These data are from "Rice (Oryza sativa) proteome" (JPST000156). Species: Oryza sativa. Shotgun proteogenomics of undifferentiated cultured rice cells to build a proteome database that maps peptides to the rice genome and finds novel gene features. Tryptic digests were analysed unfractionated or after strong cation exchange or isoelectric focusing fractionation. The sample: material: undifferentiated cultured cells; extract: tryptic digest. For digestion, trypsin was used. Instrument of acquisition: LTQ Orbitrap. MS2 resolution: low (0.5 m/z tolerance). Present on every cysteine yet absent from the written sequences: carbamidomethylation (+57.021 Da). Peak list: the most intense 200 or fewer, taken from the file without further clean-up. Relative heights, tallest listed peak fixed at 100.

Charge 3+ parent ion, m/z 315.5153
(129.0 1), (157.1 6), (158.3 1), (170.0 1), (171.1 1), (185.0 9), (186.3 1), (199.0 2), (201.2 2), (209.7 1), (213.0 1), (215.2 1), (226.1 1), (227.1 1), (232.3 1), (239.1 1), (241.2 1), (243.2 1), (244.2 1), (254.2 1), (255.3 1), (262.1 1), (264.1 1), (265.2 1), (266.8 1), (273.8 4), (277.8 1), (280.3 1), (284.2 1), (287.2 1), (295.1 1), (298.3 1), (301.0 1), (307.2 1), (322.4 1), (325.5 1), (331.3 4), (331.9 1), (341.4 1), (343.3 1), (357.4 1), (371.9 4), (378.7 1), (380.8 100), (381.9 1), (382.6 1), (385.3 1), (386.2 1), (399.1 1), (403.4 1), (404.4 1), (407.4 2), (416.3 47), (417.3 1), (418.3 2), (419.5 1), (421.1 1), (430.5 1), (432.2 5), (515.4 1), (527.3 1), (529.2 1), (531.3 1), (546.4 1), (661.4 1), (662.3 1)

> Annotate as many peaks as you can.
y4^2 273.8, y5^2 +D 331.3, y6^2 +V 380.8, y7^2 +A 416.3, b2 +LA 185.0, y6-H2O^2 371.9, y7-H2O^2 407.4

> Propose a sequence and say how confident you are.
LAVDKWGR (firm, 99%)

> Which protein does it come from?
Os05g0244600 protein (Os05g0244600, Q0DJP7), residues 139 to 146 (other genes whose proteins hold it: 4).

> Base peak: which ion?
The peak at m/z 380.8 is assigned to y6^2, which represents the last 6 residues (VDKWGR), charge 2+.